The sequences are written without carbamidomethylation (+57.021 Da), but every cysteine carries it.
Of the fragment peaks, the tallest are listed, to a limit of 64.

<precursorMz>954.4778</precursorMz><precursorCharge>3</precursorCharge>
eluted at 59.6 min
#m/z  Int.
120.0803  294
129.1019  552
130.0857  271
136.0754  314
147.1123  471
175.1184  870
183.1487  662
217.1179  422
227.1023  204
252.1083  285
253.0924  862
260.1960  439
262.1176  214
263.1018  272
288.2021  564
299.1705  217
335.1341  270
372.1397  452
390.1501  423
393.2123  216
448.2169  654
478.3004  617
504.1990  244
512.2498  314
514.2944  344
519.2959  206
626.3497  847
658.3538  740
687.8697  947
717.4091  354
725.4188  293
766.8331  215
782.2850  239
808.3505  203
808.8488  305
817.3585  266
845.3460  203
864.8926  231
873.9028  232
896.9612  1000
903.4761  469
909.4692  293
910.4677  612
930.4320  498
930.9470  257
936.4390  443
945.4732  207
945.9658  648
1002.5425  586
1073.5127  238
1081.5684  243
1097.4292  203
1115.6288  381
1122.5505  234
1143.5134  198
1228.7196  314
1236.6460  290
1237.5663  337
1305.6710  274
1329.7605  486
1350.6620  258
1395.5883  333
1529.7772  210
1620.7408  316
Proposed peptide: DHHNYDISDLGQHTLIVADTENLLK - confident
Molecular formula: C124H193N35O43
Precursor error: +4.3 ppm
Explained intensity: 39%
Cleavages seen: 14 of 24
Protein's organism: Homo sapiens
Observed mass: 2860.412 Da
Annotation: 129.1019 (y1-H2O), 130.0857 (y1-NH3), 136.0754 (imm Y), 147.1123 (y1), 253.0924 (b2), 260.1960 (y2), 299.1705 (int(LGQ)), 372.1397 (b3-H2O), 390.1501 (b3), 504.1990 (b4), 717.4091 (y6), 766.8331 (b13++), 782.2850 (b6), 808.3505 (b14-H2O++), 808.8488 (b14-NH3++), 817.3585 (b14++), 864.8926 (b15-H2O++), 873.9028 (b15++), 903.4761 (y8), 930.4320 (b16++), 1002.5425 (y9), 1097.4292 (b9), 1115.6288 (y10), 1228.7196 (y11), 1236.6460 (y22++), 1329.7605 (y12), 1395.5883 (b12)

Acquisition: Species: Homo sapiens. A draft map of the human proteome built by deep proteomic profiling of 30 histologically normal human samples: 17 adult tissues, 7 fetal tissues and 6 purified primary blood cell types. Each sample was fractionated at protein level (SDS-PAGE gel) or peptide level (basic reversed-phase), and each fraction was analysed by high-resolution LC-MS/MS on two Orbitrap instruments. Experimental condition: clinical group: histologically normal; time: adult; material: monocytes; extract: basic reversed-phase peptide fractionation; method: basic reversed-phase fractionation, LTQ Orbitrap Elite; fraction: 13. Precursors were fragmented using HCD.